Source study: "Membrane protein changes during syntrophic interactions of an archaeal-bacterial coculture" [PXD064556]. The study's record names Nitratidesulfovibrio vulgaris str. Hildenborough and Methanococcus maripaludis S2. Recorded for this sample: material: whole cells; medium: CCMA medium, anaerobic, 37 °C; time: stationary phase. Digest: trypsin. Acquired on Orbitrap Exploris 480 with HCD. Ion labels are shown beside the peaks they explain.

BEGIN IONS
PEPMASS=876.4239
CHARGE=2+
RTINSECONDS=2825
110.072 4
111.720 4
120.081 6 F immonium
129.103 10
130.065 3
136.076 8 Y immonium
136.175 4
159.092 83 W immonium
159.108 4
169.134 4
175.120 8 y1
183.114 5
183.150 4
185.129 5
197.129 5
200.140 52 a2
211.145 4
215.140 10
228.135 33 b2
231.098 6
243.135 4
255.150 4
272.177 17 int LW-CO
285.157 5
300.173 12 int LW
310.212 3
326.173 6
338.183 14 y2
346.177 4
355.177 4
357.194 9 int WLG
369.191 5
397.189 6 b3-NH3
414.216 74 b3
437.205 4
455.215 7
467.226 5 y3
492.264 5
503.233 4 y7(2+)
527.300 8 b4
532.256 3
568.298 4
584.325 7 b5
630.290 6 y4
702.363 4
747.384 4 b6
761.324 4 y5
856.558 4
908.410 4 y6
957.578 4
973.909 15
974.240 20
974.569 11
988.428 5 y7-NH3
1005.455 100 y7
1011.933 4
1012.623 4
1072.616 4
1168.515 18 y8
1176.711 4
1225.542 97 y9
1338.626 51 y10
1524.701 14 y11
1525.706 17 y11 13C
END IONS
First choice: NLWLGYPFMYEYR [0.99]
PTMs: none
Elemental formula: C86H114N18O20S
Theoretical neutral mass: 1750.8177 Da
Precursor mass error: +8.8 ppm
Intensity explained: 76%
Bonds covered: 11 of 12
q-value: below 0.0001
Protein's organism: Nitratidesulfovibrio vulgaris